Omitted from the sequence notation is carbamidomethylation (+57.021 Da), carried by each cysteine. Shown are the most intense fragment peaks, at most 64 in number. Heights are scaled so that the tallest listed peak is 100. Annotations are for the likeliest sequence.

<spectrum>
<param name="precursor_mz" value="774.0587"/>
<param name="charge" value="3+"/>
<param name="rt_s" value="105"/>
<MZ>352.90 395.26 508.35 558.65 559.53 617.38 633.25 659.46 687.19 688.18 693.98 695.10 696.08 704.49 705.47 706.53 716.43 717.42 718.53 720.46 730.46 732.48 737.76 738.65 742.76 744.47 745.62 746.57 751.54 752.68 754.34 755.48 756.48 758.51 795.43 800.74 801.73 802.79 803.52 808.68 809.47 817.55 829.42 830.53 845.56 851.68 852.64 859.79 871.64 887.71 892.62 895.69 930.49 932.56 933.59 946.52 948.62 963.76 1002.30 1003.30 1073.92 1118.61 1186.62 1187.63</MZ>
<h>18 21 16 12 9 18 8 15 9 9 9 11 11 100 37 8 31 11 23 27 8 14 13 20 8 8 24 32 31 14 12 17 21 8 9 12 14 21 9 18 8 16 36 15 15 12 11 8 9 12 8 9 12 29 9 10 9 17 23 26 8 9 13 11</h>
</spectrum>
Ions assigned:
352.90  y6++
395.26  y3
508.35  y4
617.38  b5
695.10  b12++
696.08  y12++
704.49  y6
705.47  y6 iso1
716.43  b6
717.42  b6 iso1
746.57  y13++
817.55  y7
829.42  b7
830.53  b7 iso1
930.49  b8
932.56  y8
933.59  y8 iso1
963.76  b17++
1003.30  y18++
1073.92  b19++
1118.61  y9
Rank 1: WEPGFVITGQSWDLPVLGYR (99%)
Theoretical neutral mass: 2319.1688 Da
Precursor error: -6.3 ppm
Precursor neutral mass: 2319.154 Da
Order not fixed by the main ion series: W1-E2, P3-F5, G9-S11, P15-V16, G18-Y19

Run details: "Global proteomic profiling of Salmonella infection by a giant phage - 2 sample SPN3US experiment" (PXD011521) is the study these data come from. Protein digestion was performed with trypsin. Instrument: LTQ Orbitrap Velos. Fragment tolerance: 0.5 m/z.